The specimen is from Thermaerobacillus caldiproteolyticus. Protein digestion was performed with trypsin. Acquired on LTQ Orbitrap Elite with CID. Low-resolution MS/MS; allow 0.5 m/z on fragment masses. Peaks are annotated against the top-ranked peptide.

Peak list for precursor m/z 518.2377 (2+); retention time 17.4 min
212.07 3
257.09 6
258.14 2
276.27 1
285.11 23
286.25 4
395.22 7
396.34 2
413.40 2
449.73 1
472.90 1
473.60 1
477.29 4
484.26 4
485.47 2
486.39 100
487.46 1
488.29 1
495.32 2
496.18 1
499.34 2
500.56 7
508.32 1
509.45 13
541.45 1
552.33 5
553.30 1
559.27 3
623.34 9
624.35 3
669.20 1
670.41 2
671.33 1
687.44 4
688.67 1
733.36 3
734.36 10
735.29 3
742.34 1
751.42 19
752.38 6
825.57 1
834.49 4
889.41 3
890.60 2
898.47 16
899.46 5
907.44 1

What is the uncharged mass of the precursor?
1034.461 Da, where the mass equals 2 times (m/z − 1.00728).

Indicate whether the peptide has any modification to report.
Yes: oxidation on M9.

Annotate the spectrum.
552.33 is y6, 623.34 is y7, 751.42 is y8, 898.47 is y9, 285.11 is b2, 484.26 is b4, 742.34 is b8, 889.41 is b9, 477.29 is y5-H2O, 733.36 is y8-H2O, 734.36 is y8-NH3, 395.22 is b3-H2O, 509.45 is precursor-H2O++, 553.30 is y6 13C, 624.35 is y7 13C, 735.29 is y8-NH3 13C, 752.38 is y8 13C, 899.46 is y9 13C

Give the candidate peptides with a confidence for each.
HFQAGGSGM(ox)K
Probability correct: 0.99
Competing matches: nothing close

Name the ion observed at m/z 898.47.
m/z 898.47 corresponds to y9, i.e. the last 9 residues (FQAGGSGMK), charge 1+.

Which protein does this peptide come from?
Thiol-disulfide isomerase/thioredoxin (HNR31_000930, A0A7V9Z501), residues 126 to 135.